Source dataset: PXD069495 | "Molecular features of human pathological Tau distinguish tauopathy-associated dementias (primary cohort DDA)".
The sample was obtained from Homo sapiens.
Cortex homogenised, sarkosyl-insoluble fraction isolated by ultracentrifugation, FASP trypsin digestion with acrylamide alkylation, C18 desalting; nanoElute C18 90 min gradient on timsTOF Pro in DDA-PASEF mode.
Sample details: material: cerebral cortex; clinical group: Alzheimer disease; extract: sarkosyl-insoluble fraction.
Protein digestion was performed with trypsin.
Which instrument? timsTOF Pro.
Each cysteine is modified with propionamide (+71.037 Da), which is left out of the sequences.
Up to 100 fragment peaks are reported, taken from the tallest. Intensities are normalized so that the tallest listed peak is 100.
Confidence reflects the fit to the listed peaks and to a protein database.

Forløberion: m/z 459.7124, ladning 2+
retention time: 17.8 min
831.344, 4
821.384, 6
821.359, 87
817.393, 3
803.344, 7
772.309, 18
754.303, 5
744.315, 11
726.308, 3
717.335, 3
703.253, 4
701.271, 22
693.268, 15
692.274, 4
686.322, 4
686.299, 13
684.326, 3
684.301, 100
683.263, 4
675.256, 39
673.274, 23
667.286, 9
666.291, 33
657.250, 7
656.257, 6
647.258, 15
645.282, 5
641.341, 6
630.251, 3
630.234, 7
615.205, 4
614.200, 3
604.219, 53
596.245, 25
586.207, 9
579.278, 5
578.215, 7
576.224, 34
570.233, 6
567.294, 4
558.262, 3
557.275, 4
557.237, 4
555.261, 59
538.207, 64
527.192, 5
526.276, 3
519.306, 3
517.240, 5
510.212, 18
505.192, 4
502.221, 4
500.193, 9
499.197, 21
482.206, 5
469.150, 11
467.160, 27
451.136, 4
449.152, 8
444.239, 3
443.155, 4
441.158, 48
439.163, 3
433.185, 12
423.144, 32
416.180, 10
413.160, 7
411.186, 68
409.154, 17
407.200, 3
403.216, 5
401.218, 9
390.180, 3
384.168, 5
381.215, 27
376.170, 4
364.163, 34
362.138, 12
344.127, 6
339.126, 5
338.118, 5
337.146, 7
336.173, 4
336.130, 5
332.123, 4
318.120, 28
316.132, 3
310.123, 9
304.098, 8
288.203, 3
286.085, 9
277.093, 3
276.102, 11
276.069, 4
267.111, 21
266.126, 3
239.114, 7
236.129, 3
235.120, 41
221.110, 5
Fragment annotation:
mz,ion
381.22,y3
555.26,y4
684.30,y5
821.36,y6
411.19,y6++
235.12,b2
364.16,b3
538.21,b4
701.27,b5
772.31,b6
666.29,y5-H2O
667.29,y5-NH3
803.34,y6-H2O
683.26,b5-H2O
754.30,b6-H2O
336.17,a3
510.21,a4
673.27,a5
744.32,a6
239.11,internal-HE-CO
267.11,internal-HE
276.10,internal-EC-CO
286.09,internal-EC-H2O
304.10,internal-EC
310.12,internal-CY-CO
338.12,internal-CY
409.15,internal-CYA
423.14,internal-HEC-H2O
441.16,internal-HEC
449.15,internal-ECY-H2O
467.16,internal-ECY
604.22,internal-HECY
Candidate sequences: {"PHECYAK": "high"}
Modified residues: only the fixed ones
Formula: C40H59N11O12S
Theoretical neutral mass: 917.4065 Da
Bond coverage: 6 of 6
Protein match: Albumin (ALB, P02768)
Location: 390-396
Neutral mass: 917.410 Da
Specificity: one end was not made by the enzyme